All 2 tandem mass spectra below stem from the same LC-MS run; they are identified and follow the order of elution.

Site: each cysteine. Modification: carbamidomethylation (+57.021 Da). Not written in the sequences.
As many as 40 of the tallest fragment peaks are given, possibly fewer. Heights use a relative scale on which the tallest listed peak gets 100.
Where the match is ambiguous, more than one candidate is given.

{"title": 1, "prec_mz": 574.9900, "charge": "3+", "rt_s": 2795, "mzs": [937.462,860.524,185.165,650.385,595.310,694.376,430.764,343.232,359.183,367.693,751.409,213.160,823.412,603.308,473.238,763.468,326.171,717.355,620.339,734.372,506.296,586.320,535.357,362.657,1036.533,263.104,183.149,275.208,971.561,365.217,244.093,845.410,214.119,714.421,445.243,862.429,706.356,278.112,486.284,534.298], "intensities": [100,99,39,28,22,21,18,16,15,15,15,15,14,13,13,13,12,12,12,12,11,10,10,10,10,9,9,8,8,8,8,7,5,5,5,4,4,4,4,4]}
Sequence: KTLYNNQPIDFLKK isolated at M+1
P(correct): 0.90
Bonds covered: 9 of 13
Matched peaks:
m/z 860.524: y7+
m/z 650.385: y5+
m/z 430.764: y7++
m/z 343.232: b3+
m/z 359.183: b6-NH3++
m/z 367.693: b6++
m/z 603.308: b5-NH3+
m/z 473.238: int. PIDF
m/z 763.468: y6+
m/z 326.171: int. PID
m/z 717.355: b6-NH3+
m/z 620.339: b5+
m/z 506.296: b4+
m/z 586.320: int. PIDFL
m/z 535.357: y4+
m/z 263.104: int. DF
m/z 275.208: y2+
m/z 971.561: y8-NH3+
m/z 845.410: b7-NH3+
m/z 714.421: int. PIDFLK
m/z 278.112: int. YN
m/z 486.284: y8-NH3++

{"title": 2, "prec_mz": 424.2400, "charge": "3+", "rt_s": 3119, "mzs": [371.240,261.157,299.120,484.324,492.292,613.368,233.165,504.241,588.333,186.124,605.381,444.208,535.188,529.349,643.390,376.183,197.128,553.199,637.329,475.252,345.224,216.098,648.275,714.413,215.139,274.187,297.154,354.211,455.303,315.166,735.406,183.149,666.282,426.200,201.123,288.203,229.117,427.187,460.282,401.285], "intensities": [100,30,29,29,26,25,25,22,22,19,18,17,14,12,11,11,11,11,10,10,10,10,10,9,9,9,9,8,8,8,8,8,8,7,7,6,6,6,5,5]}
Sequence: NTVEITELPVR
P(correct): 0.99
Bonds covered: 8 of 10
Matched peaks:
m/z 371.240: y3+
m/z 484.324: y4+
m/z 613.368: y5+
m/z 186.124: y3++
m/z 444.208: b4+
m/z 197.128: int. PV
m/z 216.098: b2+
m/z 714.413: y6+
m/z 215.139: int. IT
m/z 274.187: y2+
m/z 297.154: b3-H2O+
m/z 354.211: y3-NH3+
m/z 315.166: b3+
m/z 426.200: b4-H2O+
m/z 201.123: int. TV
m/z 229.117: int. VE

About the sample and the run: In terms of species, the sample is from Homo sapiens. Sample details: material: exosomes (extracellular vesicles) from AML blasts; clinical group: acute myeloid leukemia; method: LC-MS/MS, Q Exactive. Enzyme: trypsin. Peptide fragmentation: HCD.